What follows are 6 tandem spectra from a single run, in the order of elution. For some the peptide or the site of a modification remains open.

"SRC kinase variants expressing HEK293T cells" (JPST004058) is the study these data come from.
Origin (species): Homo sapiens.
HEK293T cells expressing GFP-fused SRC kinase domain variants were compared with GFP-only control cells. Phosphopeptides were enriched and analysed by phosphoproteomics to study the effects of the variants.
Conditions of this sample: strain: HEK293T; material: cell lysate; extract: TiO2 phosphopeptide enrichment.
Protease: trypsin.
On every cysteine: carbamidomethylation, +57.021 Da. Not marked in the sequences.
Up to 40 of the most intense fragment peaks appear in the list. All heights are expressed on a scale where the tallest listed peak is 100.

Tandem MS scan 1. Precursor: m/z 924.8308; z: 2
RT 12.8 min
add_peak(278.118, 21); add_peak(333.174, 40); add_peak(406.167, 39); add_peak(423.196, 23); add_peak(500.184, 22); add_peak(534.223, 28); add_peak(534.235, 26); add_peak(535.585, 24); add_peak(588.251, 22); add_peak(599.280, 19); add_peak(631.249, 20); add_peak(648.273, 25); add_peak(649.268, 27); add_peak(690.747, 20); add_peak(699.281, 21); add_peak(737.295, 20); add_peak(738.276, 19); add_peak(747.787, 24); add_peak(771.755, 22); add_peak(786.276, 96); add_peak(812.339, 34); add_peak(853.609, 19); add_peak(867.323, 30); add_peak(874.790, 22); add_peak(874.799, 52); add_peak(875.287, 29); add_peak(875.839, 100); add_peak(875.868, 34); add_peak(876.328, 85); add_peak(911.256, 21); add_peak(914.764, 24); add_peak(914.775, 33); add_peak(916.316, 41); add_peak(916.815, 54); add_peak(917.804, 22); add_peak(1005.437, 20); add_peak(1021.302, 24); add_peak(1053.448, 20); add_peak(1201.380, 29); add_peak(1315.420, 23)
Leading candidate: NYQQNY[+79.9663]QNSES[+79.9663]GEK (0.35); alternatively NYQQNYQNS[+79.9663]ES[+79.9663]GEK (0.35); alternatively NYQQNY[+79.9663]QNS[+79.9663]ESGEK (0.15)
Localization is not certain.
Organism: Homo sapiens
Assigned peaks (first sequence): 875.839 = p-H3PO4++ | 786.276 = y12++ | 916.815 = p-NH3++ 13C | 916.316 = p-NH3++ | 333.174 = y3 | 406.167 = b3 | 1201.380 = y9 | 534.235 = b4 | 648.273 = b5 | 1315.420 = y10 | 500.184 = y4 | 278.118 = b2 | 631.249 = b5-NH3 | 737.295 = y12-H3PO4++

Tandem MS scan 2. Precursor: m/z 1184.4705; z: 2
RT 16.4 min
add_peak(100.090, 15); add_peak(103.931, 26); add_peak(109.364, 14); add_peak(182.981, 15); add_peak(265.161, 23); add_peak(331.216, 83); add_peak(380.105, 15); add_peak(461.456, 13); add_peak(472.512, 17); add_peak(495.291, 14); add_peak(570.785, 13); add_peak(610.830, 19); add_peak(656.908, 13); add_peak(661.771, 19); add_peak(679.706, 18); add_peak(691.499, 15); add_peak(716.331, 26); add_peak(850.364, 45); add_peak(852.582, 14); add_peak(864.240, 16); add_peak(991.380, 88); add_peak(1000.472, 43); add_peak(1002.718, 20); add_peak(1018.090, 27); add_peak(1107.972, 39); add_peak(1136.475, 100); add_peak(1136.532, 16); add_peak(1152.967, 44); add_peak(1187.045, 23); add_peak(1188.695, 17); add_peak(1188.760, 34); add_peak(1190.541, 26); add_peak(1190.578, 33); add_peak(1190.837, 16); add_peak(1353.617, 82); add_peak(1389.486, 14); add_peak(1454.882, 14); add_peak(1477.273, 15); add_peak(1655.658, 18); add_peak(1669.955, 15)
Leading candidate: TTSSANNPNLM[+15.9949]Y[+79.9663]QDECDRR (0.45); alternatively T[+79.9663]TSSANNPNLM[+15.9949]YQDECDRR (0.05)
Localization is not certain.
Assigned peaks (first sequence): 331.216 = y2 | 850.364 = y6 | 1000.472 = b10

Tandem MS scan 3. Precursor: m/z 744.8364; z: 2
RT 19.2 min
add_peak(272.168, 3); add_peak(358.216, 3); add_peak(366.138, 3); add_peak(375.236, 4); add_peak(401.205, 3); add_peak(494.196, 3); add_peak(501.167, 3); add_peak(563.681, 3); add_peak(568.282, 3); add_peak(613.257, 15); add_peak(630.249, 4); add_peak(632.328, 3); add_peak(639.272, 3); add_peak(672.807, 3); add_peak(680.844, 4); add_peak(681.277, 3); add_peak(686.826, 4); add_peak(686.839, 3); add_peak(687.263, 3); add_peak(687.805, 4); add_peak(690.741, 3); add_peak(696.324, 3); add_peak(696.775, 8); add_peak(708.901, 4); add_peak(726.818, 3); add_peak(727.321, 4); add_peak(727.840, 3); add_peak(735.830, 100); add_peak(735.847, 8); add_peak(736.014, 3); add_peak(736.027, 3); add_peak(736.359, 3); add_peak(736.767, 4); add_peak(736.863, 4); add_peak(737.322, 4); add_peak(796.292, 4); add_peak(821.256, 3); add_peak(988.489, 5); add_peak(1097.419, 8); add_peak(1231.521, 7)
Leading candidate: EKY[+79.9663]IDQEELNK (0.90)
Assigned peaks: 735.830 = p-H2O++ | 1097.419 = b8-H2O | 1231.521 = y9 | 988.489 = y8 | 501.167 = b3 | 632.328 = y5

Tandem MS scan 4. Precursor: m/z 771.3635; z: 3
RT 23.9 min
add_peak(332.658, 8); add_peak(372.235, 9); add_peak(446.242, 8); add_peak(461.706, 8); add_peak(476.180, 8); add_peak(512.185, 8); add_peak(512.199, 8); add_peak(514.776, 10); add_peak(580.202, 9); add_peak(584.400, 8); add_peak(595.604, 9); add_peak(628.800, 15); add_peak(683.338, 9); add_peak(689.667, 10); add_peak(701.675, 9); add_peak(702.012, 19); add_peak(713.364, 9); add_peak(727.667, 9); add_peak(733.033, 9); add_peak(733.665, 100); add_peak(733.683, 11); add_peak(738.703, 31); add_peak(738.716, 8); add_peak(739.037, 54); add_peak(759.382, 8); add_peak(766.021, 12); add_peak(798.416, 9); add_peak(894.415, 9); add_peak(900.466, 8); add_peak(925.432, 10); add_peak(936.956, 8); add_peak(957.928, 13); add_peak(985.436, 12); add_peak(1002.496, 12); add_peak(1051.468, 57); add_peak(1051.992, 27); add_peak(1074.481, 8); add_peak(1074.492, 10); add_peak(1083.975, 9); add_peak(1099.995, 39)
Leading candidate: IPSTENSSQEISVEERT[+79.9663]PTK (0.35); alternatively IPSTENSSQEIS[+79.9663]VEERTPTK (0.15); alternatively IPSTENSSQEISVEERTPT[+79.9663]K (0.10)
Localization is not certain.
Assigned peaks (first sequence): 733.665 = y19+++ | 1051.468 = y18++ | 739.037 = p-H3PO4+++ 13C | 1099.995 = y19++ | 738.703 = p-H3PO4+++ | 1002.496 = y18-H3PO4++ | 514.776 = y9-H3PO4++ | 1074.481 = b19-H2O++ | 461.706 = y7-H2O++ | 332.658 = y5-H2O++

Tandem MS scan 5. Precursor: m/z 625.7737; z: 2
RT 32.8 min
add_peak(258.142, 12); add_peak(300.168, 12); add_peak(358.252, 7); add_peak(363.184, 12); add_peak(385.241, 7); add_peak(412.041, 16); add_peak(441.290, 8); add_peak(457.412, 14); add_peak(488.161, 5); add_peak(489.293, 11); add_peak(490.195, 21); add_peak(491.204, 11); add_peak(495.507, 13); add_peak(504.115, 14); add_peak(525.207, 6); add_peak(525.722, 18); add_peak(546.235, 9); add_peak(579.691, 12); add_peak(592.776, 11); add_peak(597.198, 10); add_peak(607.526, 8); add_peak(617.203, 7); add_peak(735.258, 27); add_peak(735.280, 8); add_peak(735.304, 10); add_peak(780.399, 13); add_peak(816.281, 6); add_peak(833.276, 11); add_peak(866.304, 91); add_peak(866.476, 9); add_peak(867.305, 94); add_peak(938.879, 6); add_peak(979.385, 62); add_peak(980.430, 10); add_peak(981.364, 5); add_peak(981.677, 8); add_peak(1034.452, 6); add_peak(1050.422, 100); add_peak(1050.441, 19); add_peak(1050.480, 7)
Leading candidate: SLALMY[+79.9663]ESEK (0.99)
Organism: Homo sapiens
Assigned peaks: 1050.422 = y8 | 867.305 = y6 13C | 866.304 = y6 | 979.385 = y7 | 735.258 = y5 | 490.195 = y7++ | 525.722 = y8++ | 363.184 = y3 | 258.142 = y2-H2O | 385.241 = b4 | 617.203 = internal LMY[+79.9663]E | 488.161 = internal LMY[+79.9663]

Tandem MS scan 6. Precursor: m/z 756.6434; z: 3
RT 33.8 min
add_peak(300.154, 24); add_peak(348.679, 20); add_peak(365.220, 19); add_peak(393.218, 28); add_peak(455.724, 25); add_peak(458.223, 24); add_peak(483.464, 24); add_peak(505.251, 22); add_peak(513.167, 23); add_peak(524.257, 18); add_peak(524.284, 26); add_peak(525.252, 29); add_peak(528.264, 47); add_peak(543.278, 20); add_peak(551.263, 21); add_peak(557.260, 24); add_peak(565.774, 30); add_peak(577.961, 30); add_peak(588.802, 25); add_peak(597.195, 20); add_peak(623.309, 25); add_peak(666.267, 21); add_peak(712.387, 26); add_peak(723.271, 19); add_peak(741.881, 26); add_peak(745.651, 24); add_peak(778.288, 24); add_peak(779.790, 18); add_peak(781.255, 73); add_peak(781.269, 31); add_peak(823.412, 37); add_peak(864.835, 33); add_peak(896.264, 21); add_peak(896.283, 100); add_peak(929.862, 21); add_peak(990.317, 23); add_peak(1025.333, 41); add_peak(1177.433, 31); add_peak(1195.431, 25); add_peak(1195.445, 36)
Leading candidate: QPAIMPGQSYGLEDGSCSY[+79.9663]K (0.80)
Assigned peaks: 896.283 = y7 | 781.255 = y6 | 1025.333 = y8 | 823.412 = b8 | 1177.433 = y10-H2O | 393.218 = b4-NH3 | 1195.431 = y10 | 300.154 = internal GLE | 778.288 = y13-H2O++ | 513.167 = y8++ | 929.862 = y16++ | 723.271 = y12++ | 524.257 = b5-NH3